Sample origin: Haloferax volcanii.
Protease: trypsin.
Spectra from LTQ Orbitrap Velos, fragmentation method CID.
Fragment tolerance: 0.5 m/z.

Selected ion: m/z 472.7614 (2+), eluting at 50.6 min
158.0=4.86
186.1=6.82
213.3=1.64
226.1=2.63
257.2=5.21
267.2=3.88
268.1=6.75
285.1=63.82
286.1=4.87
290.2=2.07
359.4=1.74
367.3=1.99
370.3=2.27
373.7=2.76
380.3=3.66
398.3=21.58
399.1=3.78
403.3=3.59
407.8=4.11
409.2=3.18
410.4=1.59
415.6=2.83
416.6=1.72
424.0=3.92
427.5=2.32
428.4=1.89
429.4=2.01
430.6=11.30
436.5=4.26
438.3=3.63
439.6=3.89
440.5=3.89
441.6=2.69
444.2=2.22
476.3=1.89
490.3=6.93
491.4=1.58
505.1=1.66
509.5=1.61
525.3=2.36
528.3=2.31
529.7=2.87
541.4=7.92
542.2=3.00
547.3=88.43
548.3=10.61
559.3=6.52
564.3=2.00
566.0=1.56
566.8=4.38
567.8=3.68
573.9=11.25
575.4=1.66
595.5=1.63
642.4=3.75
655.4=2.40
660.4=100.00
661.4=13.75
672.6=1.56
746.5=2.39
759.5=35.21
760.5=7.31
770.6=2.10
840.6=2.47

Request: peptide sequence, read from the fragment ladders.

The neutral mass of the precursor (m/z 472.7614, 2+) is 943.508 Da.

y fragments, read from the C-terminus, starting with one water and one proton (19.018):
y2 290.2: +271.2 = a mass that would fit D + R
y3 403.3: +113.1 = L/I
y4 490.3: +87.0 = S
y5 547.3: +57.0 = G
y6 660.4: +113.1 = L/I
y7 759.5: +99.1 = V
From the end of the y ladder to the whole peptide (MH+): 185.0 = a mass that would fit A + N, or G + K/Q

Here is the b series, read from the N-terminus and starting from a proton (1.007):
b2 186.1: +185.1 = a mass that would fit A + N, or G + K/Q
b3 285.1: +99.0 = V
b4 398.3: +113.2 = L/I
b? 655.4: +257.1 = a mass that would fit A + W, or E + K/Q, or R + T
b? 770.6: +115.2 = D
Between the last b ion and the whole peptide (MH+ - H2O): 155.9 = R

Reading, N- to C-terminus: {185.1}VLGSLDR (unresolved stretches are given as masses). Each L may be isoleucine.

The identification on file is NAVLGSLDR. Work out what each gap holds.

185.1 Da is NA, whose residues add up to 185.080.
Whole peptide: calculated 943.509 Da, measured 943.508.

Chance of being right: 99%
Peak identities:
- 186.1: b2
- 257.2: a3
- 267.2: b3-18
- 268.1: b3-17
- 285.1: b3
- 290.2: y2
- 370.3: a4
- 398.3: b4
- 399.1: b4 13C
- 403.3: y3
- 438.3: b5-17
- 490.3: y4
- 491.4: y4 13C
- 525.3: b6-17
- 547.3: y5
- 548.3: y5 13C
- 642.4: y6-18
- 655.4: b7
- 660.4: y6
- 661.4: y6 13C
- 759.5: y7
- 760.5: y7 13C
- 770.6: b8